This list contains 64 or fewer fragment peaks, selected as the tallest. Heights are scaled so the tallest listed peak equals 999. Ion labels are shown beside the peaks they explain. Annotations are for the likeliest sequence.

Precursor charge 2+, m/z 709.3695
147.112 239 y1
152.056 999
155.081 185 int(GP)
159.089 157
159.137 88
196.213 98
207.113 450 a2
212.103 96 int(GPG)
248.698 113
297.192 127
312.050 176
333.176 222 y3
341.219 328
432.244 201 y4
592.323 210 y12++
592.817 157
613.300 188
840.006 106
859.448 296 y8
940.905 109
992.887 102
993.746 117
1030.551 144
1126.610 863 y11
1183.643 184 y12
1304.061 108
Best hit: AYGPGLEQAVVGEK
Probability correct: 0.90
Mods: none
Calculated mass: 1416.7249 Da
Explained intensity: 49%
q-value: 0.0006
Observed mass: 1416.724 Da
Order not fixed by the main ion series: A1-Y2, P4-L6, E7-V10, G12-E13

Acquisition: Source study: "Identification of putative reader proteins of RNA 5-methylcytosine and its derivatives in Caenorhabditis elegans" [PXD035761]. The sample was taken from Caenorhabditis elegans. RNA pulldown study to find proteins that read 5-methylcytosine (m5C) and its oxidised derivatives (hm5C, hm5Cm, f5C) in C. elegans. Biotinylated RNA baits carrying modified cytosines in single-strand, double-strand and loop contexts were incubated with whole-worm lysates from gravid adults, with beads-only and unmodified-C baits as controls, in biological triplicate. Sample details: material: whole worm lysate, RNA bait pulldown; time: gravid adult; medium: NGM plates with E. coli HB101. Digestion protease: trypsin. Run on Q Exactive. Note that fragments of known charge are reported as if singly charged.